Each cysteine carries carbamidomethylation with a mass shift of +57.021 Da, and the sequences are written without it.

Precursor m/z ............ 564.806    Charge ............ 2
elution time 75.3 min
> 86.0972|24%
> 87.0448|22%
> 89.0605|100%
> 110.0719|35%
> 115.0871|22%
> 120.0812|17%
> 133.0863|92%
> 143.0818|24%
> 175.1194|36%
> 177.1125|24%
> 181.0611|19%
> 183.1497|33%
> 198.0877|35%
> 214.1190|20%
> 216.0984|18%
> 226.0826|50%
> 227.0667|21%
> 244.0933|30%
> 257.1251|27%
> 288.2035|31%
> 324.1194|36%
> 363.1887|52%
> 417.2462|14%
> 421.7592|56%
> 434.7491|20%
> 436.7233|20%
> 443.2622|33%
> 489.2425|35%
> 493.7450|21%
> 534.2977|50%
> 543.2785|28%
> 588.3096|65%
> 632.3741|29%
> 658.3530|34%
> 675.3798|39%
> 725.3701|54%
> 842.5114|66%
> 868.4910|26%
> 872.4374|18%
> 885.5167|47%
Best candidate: QDPLSK[Carbamyl]ELR [probable, 85%]
Elemental formula: C47H81N15O17
Calculated monoisotopic mass: 1127.5935 Da
Share of listed intensity explained: 32%
Source protein: Uncharacterized protein (NITINOP_1581, A0A0S4KQ46)
Precursor neutral mass: 1127.597 Da
Residues the ladder does not order: Q1-D2, P3-L4, S5-K6
Fragment ions:
  175.1194 y1
  288.2035 y2
  417.2462 y3
  675.3798 y5
  885.5167 y7
  443.2622 y7^2+
  244.0933 b2
  658.3530 y5-17
  868.4910 y7-17
  434.7491 y7-17^2+
  226.0826 b2-18
  227.0667 b2-17
  324.1194 b3-17
  216.0984 a2
  86.0972 imm L/I

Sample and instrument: Source species: Candidatus Nitrospira inopinata. Proteins were subjected to digestion with trypsin. The peptide ions were fragmented by HCD; the mass spectrometer was Q Exactive HF.